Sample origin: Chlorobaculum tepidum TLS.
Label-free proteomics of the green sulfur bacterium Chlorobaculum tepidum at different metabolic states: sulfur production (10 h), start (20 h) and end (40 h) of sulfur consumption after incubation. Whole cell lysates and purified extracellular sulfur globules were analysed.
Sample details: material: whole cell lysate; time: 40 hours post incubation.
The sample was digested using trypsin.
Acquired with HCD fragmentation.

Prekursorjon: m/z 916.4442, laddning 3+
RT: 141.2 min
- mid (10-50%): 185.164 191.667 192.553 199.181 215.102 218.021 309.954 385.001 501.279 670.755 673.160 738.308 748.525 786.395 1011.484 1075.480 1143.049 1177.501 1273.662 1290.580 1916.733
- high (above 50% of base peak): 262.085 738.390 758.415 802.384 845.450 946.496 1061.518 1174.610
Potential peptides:
* NM[Oxidation]ITGAAQMDGAILVVAGTDGPM[Oxidation]PQTR (55%)
Precursor neutral mass: 2746.311 Da
Ion assignments:
y7-CH4SO	738.390
b2	262.085
y7	802.384
y4	501.279
y10-CH4SO	1011.484
b12	1177.501
b13	1290.580
y10	1075.480
Probable second peptide in the scan: LLDESQSGKWDTIVLDTSPTGNTLR/3 at m/z 916.13, with y7 758.415, y8 845.450, y9 946.496, y10 1061.518, y11 1174.610